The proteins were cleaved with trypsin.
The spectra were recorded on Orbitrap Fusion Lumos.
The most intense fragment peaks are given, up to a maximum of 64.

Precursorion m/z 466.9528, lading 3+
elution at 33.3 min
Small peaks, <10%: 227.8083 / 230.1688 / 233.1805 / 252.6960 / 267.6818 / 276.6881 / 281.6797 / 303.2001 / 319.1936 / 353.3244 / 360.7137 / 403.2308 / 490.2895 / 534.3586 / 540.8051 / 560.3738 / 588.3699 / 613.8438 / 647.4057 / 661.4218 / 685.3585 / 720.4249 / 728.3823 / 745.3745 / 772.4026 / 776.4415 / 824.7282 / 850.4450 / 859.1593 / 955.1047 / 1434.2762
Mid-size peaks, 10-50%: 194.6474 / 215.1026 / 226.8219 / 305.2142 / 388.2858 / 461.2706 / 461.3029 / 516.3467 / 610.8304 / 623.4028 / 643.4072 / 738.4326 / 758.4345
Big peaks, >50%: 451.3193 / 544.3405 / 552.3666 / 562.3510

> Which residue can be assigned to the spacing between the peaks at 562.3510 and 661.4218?
The gap comes to 99.0708. The residue that fits is valine (V), residue mass 99.0684.

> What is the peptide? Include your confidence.
1. EK(tmtpro)VDATK(tmtpro) - 98%

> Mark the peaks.
215.1026 internal VD; 267.6818 y2-H2O++; 276.6881 y2++; 281.6797 b2++; 303.2001 y3-H2O++; 305.2142 intact tag; 360.7137 y4-H2O++; 451.3193 y1; 534.3586 a2; 544.3405 b2-H2O; 552.3666 y2; 562.3510 b2; 623.4028 y3; 643.4072 b3-H2O; 647.4057 internal K(tmtpro)VD; 661.4218 b3; 720.4249 y4-H2O; 738.4326 y4; 758.4345 b4-H2O; 776.4415 b4